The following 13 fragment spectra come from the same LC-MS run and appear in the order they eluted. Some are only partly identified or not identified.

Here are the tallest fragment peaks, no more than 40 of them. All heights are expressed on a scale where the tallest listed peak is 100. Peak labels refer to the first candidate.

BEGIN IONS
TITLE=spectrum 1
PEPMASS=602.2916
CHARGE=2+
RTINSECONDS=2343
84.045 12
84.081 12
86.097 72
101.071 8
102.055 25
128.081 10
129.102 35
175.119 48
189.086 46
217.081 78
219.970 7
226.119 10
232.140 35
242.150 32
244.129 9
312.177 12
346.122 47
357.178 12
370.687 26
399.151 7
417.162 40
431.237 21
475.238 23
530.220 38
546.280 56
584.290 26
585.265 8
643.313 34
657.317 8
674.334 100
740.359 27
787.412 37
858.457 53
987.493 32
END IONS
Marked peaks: [(175.119, "y1"), (312.177, "y2"), (475.238, "y3"), (546.280, "y4"), (674.334, "y5"), (787.412, "y6"), (858.457, "y7"), (987.493, "y8"), (217.081, "b2"), (346.122, "b3"), (417.162, "b4"), (657.317, "y5-NH3"), (399.151, "b4-H2O"), (189.086, "a2"), (242.150, "int IQ"), (84.045, "E-H2O immonium"), (86.097, "L/I immonium"), (101.071, "Q immonium"), (102.055, "E immonium")]
Possible peptides:
* SEEAIQAYHR (prob. 0.99)
Modified residues: none
Formula: C51H78N16O18
Precursor error: +0.5 ppm
Matched intensity: 70%
Bonds covered: 8 of 9
Measured neutral mass: 1202.569 Da
Residues the ladder does not order: S1-E2

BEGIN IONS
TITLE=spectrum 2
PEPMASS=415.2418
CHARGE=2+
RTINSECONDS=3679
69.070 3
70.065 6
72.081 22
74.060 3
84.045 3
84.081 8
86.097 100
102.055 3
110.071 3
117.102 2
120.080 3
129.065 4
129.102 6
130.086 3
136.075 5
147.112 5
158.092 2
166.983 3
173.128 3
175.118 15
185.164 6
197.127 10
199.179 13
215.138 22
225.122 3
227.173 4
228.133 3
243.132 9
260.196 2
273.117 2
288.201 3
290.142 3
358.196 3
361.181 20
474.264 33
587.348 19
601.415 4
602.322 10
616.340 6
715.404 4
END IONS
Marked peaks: [(175.118, "y1"), (290.142, "y2"), (361.181, "y3"), (474.264, "y4"), (587.348, "y5"), (243.132, "b2"), (158.092, "y1-NH3"), (273.117, "y2-NH3"), (225.122, "b2-H2O"), (102.055, "a1"), (215.138, "a2"), (199.179, "int II-CO"), (227.173, "int II"), (84.045, "E-H2O immonium"), (86.097, "L/I immonium")]
Possible peptides:
* EIILADR (prob. 0.99)
Modified residues: none
Formula: C36H64N10O12
Precursor error: -1.8 ppm
Matched intensity: 66%
Bonds covered: 5 of 6
Measured neutral mass: 828.469 Da
Residues the ladder does not order: E1-I2

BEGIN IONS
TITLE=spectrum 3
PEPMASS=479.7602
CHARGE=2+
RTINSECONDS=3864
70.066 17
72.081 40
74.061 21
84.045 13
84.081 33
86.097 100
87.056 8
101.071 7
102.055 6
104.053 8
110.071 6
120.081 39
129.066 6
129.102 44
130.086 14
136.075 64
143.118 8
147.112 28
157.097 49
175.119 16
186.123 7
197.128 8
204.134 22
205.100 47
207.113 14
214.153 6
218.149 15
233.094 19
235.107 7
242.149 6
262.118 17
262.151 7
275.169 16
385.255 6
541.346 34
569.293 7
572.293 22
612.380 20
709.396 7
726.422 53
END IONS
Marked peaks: [(175.119, "y1"), (385.255, "y3"), (541.346, "y5"), (612.380, "y6"), (726.422, "y7"), (233.094, "b2"), (709.396, "y7-NH3"), (74.061, "a1"), (205.100, "a2"), (101.071, "int AG-CO"), (129.066, "int AG"), (129.102, "int GV-CO"), (157.097, "int GV"), (70.066, "P immonium"), (72.081, "V immonium"), (86.097, "L/I immonium"), (87.056, "N immonium"), (104.053, "M immonium")]
Possible peptides:
* TMNAGVLPR (prob. 0.99)
Modified residues: none
Formula: C40H71N13O12S
Precursor error: -0.8 ppm
Matched intensity: 58%
Bonds covered: 5 of 8
Measured neutral mass: 957.506 Da
Residues the ladder does not order: T1-M2, G5-V6, L7-P8

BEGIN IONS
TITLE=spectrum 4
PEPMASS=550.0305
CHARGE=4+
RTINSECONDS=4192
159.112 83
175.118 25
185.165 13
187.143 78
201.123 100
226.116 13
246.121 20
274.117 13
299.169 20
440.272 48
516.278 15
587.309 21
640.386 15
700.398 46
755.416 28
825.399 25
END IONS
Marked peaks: [(175.118, "y1"), (440.272, "y3"), (640.386, "y5"), (755.416, "y6"), (201.123, "a2")]
Possible peptides:
* DLDKYDHTINQVDSLHKR (prob. 0.60)
* something else (prob. 0.40)
Measured neutral mass: 2196.093 Da

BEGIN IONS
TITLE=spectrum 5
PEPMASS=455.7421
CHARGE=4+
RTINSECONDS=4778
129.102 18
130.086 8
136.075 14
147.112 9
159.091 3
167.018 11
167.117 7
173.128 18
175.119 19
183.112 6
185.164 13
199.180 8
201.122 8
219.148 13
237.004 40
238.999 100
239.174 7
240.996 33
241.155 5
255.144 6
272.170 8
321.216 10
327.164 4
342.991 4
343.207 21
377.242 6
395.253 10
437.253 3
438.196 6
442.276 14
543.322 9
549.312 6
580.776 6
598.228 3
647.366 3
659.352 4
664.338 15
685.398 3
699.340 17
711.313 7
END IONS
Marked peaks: [(175.119, "y1"), (272.170, "y2"), (343.207, "y3"), (442.276, "y4"), (543.322, "y5"), (255.144, "y2-NH3"), (438.196, "b7-H2O++"), (580.776, "b10-H2O++"), (159.091, "W immonium")]
Possible peptides:
* TTEWHTHITAVTVAPR (prob. 0.90)
Modified residues: none
Formula: C81H126N24O24
Precursor error: +0.9 ppm
Matched intensity: 18%
Bonds covered: 5 of 15
Measured neutral mass: 1818.939 Da
Residues the ladder does not order: T1-V11

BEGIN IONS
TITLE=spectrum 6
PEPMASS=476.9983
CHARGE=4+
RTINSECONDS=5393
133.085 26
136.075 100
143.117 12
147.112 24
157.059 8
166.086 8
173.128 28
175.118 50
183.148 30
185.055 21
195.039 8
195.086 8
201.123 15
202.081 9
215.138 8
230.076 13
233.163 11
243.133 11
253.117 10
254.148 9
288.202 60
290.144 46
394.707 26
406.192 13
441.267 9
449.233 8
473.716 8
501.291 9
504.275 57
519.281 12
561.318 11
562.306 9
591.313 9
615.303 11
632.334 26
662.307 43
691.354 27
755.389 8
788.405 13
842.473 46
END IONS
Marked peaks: [(175.118, "y1"), (288.202, "y2"), (504.275, "y4"), (632.334, "y5"), (842.473, "y7"), (230.076, "b2"), (615.303, "y5-NH3"), (202.081, "a2"), (215.138, "int EI-CO"), (243.133, "int EI"), (136.075, "Y immonium")]
Possible peptides:
* DNADDKYIKPLQSEIR (prob. 0.90)
Modified residues: none
Formula: C82H133N23O29
Precursor error: +0.1 ppm
Matched intensity: 45%
Bonds covered: 6 of 15
Measured neutral mass: 1903.964 Da
Residues the ladder does not order: D1-N2, A3-K9, P10-L11, S13-E14

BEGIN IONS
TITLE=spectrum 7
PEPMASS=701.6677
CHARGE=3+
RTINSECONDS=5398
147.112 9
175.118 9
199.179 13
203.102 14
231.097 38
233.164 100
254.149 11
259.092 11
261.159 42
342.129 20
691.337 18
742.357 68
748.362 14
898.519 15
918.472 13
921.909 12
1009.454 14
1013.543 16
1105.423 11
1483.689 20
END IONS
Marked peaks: [(147.112, "y1"), (898.519, "y8"), (1013.543, "y9"), (1483.689, "y13"), (742.357, "y13++"), (261.159, "b2"), (921.909, "b16++"), (233.164, "a2"), (203.102, "int TE-CO"), (231.097, "int TE"), (259.092, "int EE"), (342.129, "int PED")]
Possible peptides:
* LFTEEPEDEDDIVRGPNK (prob. 0.90)
Modified residues: none
Formula: C90H139N23O35
Precursor error: +0.4 ppm
Matched intensity: 78%
Bonds covered: 6 of 17
Measured neutral mass: 2101.981 Da
Residues the ladder does not order: L1-F2, T3-E5, P6-E9, D11-P16

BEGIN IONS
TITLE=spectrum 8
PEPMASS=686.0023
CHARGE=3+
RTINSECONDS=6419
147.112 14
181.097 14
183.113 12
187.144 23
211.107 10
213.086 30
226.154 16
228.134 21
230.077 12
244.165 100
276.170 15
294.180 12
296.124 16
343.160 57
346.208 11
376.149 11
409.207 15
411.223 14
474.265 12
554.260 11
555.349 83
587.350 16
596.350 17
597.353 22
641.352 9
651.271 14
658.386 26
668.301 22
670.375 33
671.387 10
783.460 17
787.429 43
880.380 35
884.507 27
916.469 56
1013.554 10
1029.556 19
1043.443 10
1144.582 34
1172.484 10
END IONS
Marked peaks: [(147.112, "y1"), (244.165, "y2"), (555.349, "y5"), (670.375, "y6"), (783.460, "y7"), (884.507, "y8"), (1013.554, "y9"), (276.170, "b2"), (554.260, "b4"), (668.301, "b5"), (880.380, "b7"), (1043.443, "b8"), (1172.484, "b9"), (226.154, "y2-H2O"), (651.271, "b5-NH3"), (213.086, "int PD"), (230.077, "int DN"), (376.149, "int PDY")]
Possible peptides:
* FKYDNPDYETLDPTIPK (prob. 0.99)
Modified residues: none
Formula: C95H138N20O31
Precursor error: +0.7 ppm
Matched intensity: 50%
Bonds covered: 11 of 16
Measured neutral mass: 2054.985 Da
Residues the ladder does not order: F1-K2, Y3-D4, P6-D7, P13-I15
Probable second peptide in the scan: LNDLEEALQQAK (2+, m/z 686.36): b2 228.134, b3 343.160, y3 346.208, y4 474.265, y5 587.350, y6 658.386, y7 787.429, y8 916.469, y9 1029.556, y10 1144.582

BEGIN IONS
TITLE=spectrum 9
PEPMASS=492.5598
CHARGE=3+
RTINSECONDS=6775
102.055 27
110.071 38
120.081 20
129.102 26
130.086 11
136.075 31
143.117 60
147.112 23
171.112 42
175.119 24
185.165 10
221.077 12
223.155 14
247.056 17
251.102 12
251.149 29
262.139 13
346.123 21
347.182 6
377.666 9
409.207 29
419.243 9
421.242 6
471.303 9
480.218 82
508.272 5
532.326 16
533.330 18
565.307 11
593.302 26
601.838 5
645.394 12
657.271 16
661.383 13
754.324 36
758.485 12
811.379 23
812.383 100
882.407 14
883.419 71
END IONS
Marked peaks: [(147.112, "y1"), (262.139, "y2"), (409.207, "y3"), (508.272, "y4"), (657.271, "y5"), (754.324, "y6"), (377.666, "y6++"), (251.149, "b2"), (480.218, "b4"), (593.302, "b5"), (129.102, "y1-H2O"), (130.086, "y1-NH3"), (347.182, "b3-H2O"), (223.155, "a2"), (565.307, "a5"), (346.123, "int PC(mmts)V"), (102.055, "E immonium"), (110.071, "H immonium"), (120.081, "F immonium")]
Possible peptides:
* HLNDIEPC(mmts)VFDK (prob. 0.99)
Modified residues: methylthio (MMTS) blocking on C8
Formula: C64H98N16O20S2
Precursor error: -0.6 ppm
Matched intensity: 46%
Bonds covered: 9 of 11
Measured neutral mass: 1474.658 Da
Residues the ladder does not order: H1-L2, N3-D4

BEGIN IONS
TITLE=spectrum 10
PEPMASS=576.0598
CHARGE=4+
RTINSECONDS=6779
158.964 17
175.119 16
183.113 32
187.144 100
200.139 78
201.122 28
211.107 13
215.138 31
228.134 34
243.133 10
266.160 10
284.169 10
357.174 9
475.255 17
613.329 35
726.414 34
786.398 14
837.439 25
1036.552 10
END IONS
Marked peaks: [(284.169, "y2"), (613.329, "y5"), (726.414, "y6"), (228.134, "b2"), (357.174, "b3"), (266.160, "y2-H2O"), (837.439, "y7-NH3"), (1036.552, "y9-H2O"), (211.107, "b2-NH3"), (200.139, "a2"), (183.113, "int LS-H2O"), (201.122, "int LS"), (215.138, "int LE-CO"), (243.133, "int LE")]
Possible peptides:
* NLEAPLRDPIQEAQLSELHK (prob. 0.90)
Modified residues: none
Formula: C100H165N29O33
Precursor error: -1.0 ppm
Matched intensity: 69%
Bonds covered: 5 of 19
Measured neutral mass: 2300.210 Da
Residues the ladder does not order: N1-L2, A4-Q14, S16-L18, H19-K20

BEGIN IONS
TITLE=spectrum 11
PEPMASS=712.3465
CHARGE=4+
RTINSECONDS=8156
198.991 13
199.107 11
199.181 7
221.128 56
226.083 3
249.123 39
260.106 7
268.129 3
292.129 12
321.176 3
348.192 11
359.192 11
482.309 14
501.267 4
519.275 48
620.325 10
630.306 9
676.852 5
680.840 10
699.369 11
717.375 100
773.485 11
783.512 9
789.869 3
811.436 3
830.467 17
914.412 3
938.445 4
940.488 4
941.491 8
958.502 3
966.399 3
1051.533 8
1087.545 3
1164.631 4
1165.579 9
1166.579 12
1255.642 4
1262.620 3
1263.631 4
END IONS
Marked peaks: [(321.176, "y3"), (519.275, "y5"), (620.325, "y6"), (717.375, "y7"), (359.192, "y7++"), (830.467, "y8"), (249.123, "b2"), (348.192, "b3"), (966.399, "b9"), (789.869, "b14++"), (501.267, "y5-H2O"), (699.369, "y7-H2O"), (941.491, "y9-NH3"), (221.128, "a2"), (199.107, "int PT"), (292.129, "int YQ")]
Possible peptides:
* TFVSETADDIEKNQFYQLPTPTSSK (prob. 0.90)
Modified residues: none
Formula: C126H192N30O45
Precursor error: -3.1 ppm
Matched intensity: 69%
Bonds covered: 9 of 24
Measured neutral mass: 2845.357 Da
Residues the ladder does not order: T1-F2, S4-D9, I10-Q14, F15-Q17, P21-T22, S23-K25

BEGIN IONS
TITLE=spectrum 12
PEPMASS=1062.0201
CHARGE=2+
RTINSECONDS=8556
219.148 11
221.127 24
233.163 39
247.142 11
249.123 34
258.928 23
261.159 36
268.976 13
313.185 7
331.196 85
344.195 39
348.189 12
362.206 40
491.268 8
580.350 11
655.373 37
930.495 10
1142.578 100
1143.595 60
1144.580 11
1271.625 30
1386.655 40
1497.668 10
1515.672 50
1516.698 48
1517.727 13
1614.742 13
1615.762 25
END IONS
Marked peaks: [(331.196, "y3"), (655.373, "y7"), (930.495, "y9"), (1142.578, "y11"), (1271.625, "y12"), (1386.655, "y13"), (1515.672, "y14"), (1614.742, "y15"), (261.159, "b2"), (362.206, "b3"), (313.185, "y3-H2O"), (580.350, "y6-H2O"), (1497.668, "y14-H2O"), (344.195, "b3-H2O"), (491.268, "b4-H2O"), (233.163, "a2"), (219.148, "int FV-CO"), (221.127, "int TF-CO"), (247.142, "int FV"), (249.123, "int TF"), (348.189, "int TFV")]
Possible peptides:
* FLTFVEDEPDFQGGPIPSK (prob. 0.99)
Modified residues: none
Formula: C99H143N21O31
Precursor error: -0.1 ppm
Matched intensity: 77%
Bonds covered: 10 of 18
Measured neutral mass: 2122.026 Da
Residues the ladder does not order: F1-L2, P9-D10, F11-Q12, G13-I16, P17-K19

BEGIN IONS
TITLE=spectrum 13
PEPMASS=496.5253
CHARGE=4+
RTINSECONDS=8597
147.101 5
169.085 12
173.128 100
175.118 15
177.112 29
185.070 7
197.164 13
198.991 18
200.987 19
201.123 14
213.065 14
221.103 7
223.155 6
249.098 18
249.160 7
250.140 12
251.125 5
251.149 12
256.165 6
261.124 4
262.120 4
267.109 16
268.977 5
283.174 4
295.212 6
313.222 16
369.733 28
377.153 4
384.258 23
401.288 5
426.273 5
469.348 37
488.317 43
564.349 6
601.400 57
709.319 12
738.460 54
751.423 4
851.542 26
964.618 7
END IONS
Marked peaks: [(175.118, "y1"), (401.288, "y3"), (488.317, "y4"), (601.400, "y5"), (738.460, "y6"), (369.733, "y6++"), (851.542, "y7"), (426.273, "y7++"), (964.618, "y8"), (564.349, "y9++"), (201.123, "b2"), (709.319, "b6"), (384.258, "y3-NH3"), (173.128, "a2"), (223.155, "int LH-CO"), (249.098, "int EH-H2O"), (251.149, "int LH"), (262.120, "int NF"), (267.109, "int EH")]
Possible peptides:
* SLEHQNFYLLHLSLLR (prob. 0.99)
Modified residues: none
Formula: C92H143N25O24
Precursor error: -0.8 ppm
Matched intensity: 66%
Bonds covered: 10 of 15
Measured neutral mass: 1982.072 Da
Residues the ladder does not order: S1-L2, E3-N6

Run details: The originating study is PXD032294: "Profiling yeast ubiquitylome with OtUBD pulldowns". The sample derives from Saccharomyces cerevisiae. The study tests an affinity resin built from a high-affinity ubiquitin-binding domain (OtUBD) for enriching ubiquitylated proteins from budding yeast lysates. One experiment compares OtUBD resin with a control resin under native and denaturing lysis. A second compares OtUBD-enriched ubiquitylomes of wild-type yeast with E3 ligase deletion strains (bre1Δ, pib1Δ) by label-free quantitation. The sample: material: whole cell lysate, affinity pulldown eluate; medium: YPD; time: mid-exponential phase. Proteins were proteolysed with trypsin. MS used: Q Exactive.